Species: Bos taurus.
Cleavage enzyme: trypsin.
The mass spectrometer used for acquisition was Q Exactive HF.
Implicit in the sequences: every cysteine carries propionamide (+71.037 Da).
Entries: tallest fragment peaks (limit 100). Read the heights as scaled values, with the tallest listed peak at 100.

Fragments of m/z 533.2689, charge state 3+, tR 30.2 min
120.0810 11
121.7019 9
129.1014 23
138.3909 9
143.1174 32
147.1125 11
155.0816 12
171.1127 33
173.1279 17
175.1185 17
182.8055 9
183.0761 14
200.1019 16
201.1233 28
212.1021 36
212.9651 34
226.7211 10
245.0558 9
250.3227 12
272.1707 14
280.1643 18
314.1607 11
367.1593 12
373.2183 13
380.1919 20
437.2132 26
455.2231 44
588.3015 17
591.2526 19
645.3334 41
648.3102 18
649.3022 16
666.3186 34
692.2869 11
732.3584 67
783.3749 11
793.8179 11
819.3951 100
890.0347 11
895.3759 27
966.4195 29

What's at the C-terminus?
Arginine, R.

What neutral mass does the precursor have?
Applying (m/z − 1.00728) × 3 yields 1596.785 Da.

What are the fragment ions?
* 173.13 = internal IS-28
* 175.12 = y1
* 183.08 = b2-17
* 200.10 = b2
* 201.12 = internal IS
* 212.10 = internal PN
* 272.17 = y2
* 314.16 = y6-18^2
* 367.16 = b4-17
* 373.22 = y3
* 380.19 = internal PAPN
* 437.21 = b5-18
* 455.22 = b5
* 588.30 = y5
* 645.33 = y6
* 648.31 = b7-18
* 666.32 = b7
* 732.36 = y7
* 819.40 = y8

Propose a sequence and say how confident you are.
QASPAPNISSGSQTPR
Assignment confidence: 0.99
Close rivals: none close

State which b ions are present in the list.
b2, b5 and b7.